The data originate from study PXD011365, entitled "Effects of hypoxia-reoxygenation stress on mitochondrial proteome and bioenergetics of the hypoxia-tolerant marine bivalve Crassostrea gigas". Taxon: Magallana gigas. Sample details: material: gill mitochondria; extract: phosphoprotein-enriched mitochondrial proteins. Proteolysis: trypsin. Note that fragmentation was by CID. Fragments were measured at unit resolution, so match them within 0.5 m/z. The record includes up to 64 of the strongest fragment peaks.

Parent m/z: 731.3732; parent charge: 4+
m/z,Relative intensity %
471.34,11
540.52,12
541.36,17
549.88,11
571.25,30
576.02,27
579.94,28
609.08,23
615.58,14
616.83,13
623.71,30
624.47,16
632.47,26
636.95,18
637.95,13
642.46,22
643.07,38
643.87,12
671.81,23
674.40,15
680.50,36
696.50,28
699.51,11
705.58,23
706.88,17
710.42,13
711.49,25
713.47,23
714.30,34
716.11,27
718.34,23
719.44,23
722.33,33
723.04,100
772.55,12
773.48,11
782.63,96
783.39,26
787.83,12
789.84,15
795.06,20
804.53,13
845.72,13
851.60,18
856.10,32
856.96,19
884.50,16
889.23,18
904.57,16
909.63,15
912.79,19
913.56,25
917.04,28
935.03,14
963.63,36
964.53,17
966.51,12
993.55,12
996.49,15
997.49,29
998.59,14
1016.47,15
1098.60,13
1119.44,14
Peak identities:
- 772.55: y8
- 909.63: y9
- 966.51: y10
- 696.50: y15^2
- 782.63: y17^2
- 856.10: y18^2
- 571.25: y18^3
- 963.63: y20^2
- 643.07: y20^3
- 541.36: b5
- 884.50: b8
- 997.49: b9
- 1098.60: b10
- 549.88: b10^2
- 680.50: b12^2 or y21^3
- 795.06: b15^2 or y24^3
- 998.59: b9 13C
Interpretation: KELGLNNDITNM(+15.99)N(+0.98)GGAIALGHPLAASGTR
Confidence: 0.90
Elemental formula: C122H204N38O43S | Error: -1.0 ppm | Matched intensity: 32% | Bond coverage: 10 of 28 | Observed mass: 2921.464 Da